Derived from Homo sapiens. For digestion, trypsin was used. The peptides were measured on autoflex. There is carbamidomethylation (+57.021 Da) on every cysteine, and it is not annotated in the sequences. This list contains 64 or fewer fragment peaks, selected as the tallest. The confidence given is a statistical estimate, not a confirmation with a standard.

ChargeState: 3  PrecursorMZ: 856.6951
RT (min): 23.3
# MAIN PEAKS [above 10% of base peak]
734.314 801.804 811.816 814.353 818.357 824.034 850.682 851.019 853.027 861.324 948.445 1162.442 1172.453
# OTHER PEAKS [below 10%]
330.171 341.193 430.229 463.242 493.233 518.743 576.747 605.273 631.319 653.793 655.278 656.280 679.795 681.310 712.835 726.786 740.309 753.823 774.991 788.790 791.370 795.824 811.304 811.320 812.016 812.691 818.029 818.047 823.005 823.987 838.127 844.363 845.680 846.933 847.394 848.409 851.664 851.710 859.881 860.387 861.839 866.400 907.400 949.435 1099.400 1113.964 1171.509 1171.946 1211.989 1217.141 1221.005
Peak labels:
y5+: 605.27
y6+ +E: 734.31
y7+ +I: 847.39
y8+ +T: 948.45
y20++: 1171.95
b15++: 861.32
y21-H3PO4++: 1171.51
b14-H2O++: 801.80
parent-H3PO4+++: 824.03
parent-H2O+++: 850.68
parent-NH3+++: 851.02
y20++ iso1: 1172.45
Shortlist:
* KPDGVKESTES(+79.97)S(+79.97)NTTIEDEDVK	25%
* KPDGVKES(+79.97)TESS(+79.97)NTTIEDEDVK	10%
* KPDGVKES(+79.97)TES(+79.97)SNTTIEDEDVK	10%
* KPDGVKESTESS(+79.97)NT(+79.97)TIEDEDVK	10%
Localization is not certain.
Neutral mass: 2567.063 Da